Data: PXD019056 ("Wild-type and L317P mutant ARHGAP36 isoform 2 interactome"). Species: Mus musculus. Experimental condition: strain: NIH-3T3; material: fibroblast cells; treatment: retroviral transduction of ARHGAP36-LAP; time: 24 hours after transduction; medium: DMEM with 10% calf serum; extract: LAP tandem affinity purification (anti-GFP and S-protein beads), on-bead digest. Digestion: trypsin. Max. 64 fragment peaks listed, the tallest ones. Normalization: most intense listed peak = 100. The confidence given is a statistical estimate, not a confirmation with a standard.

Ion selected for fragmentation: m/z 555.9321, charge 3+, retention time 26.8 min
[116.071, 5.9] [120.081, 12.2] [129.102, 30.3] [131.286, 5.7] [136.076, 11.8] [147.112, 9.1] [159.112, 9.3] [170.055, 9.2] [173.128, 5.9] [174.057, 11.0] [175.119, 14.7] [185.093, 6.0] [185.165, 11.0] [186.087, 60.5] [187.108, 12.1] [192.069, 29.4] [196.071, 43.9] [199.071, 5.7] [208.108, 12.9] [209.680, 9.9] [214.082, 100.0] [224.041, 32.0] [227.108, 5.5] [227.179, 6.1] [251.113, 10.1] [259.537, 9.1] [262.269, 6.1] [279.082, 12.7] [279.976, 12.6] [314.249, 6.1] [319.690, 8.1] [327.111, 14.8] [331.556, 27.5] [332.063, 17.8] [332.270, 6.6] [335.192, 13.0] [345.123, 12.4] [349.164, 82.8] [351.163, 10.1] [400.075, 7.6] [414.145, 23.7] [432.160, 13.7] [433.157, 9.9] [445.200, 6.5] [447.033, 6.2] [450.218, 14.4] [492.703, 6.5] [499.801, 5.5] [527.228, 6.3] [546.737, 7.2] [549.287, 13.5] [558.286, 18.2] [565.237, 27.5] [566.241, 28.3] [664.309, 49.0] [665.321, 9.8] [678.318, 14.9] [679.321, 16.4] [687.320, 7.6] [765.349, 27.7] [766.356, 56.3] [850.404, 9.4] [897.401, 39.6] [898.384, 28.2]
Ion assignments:
mz,ion
147.112,y1+
335.192,y3+
450.218,y4+
549.287,y5+
664.309,y6+
850.404,y8+
445.200,b4+
558.286,b5+
687.320,b6+
129.102,y1-H2O+
116.071,y2-NH3++
Top candidate: KNDSLEESVDVDSTK
Probability: 90%
Modifications: none | Theoretical neutral mass: 1664.7741 Da | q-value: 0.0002 | Protein: Zinc finger protein 644 (Zfp644, E9QA22) | Position in protein: 628-642 | Measured neutral mass: 1664.774 Da